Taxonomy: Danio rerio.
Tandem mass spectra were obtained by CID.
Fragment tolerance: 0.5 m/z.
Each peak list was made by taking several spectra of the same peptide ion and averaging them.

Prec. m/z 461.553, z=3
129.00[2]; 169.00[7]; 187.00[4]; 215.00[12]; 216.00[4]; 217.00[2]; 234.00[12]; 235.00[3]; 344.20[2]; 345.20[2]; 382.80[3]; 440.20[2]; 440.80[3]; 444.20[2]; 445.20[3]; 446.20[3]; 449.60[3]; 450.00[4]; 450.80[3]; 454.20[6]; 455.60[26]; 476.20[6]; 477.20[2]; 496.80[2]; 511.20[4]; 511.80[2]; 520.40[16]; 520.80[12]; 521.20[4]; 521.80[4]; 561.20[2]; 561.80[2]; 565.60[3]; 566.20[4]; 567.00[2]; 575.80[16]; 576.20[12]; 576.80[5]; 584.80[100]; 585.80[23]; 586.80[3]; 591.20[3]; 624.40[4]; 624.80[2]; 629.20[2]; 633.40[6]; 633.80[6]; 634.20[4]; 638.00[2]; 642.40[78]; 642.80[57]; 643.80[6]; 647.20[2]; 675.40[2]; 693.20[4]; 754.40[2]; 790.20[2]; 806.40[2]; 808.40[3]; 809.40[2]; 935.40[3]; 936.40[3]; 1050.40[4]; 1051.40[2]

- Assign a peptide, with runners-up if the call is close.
  1. VDEERYDLESK 99%

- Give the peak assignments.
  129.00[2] y1-H2O; 169.00[7] ?; 187.00[4] a2; 215.00[12] b2; 216.00[4] ?; 217.00[2] ?; 234.00[12] y2; 235.00[3] ?; 344.20[2] b3; 345.20[2] ?; 382.80[3] ?; 440.20[2] ?; 440.80[3] ?; 444.20[2] ?; 445.20[3] ?; 446.20[3] ?; 449.60[3] ?; 450.00[4] ?; 450.80[3] ?; 454.20[6] b7²⁺; 455.60[26] ?; 476.20[6] y4; 477.20[2] y4 M+1; 496.80[2] ?; 511.20[4] ?; 511.80[2] ?; 520.40[16] y8²⁺; 520.80[12] ?; 521.20[4] ?; 521.80[4] ?; 561.20[2] ?; 561.80[2] ?; 565.60[3] ?; 566.20[4] ?; 567.00[2] ?; 575.80[16] ?; 576.20[12] y9-NH3²⁺ or y9-H2O²⁺; 576.80[5] ?; 584.80[100] y9²⁺; 585.80[23] ?; 586.80[3] ?; 591.20[3] y5; 624.40[4] ?; 624.80[2] ?; 629.20[2] b5; 633.40[6] ?; 633.80[6] ?; 634.20[4] ?; 638.00[2] ?; 642.40[78] y10²⁺; 642.80[57] ?; 643.80[6] ?; 647.20[2] ?; 675.40[2] ?; 693.20[4] ?; 754.40[2] y6; 790.20[2] ?; 806.40[2] ?; 808.40[3] ?; 809.40[2] ?; 935.40[3] ?; 936.40[3] ?; 1050.40[4] ?; 1051.40[2] ?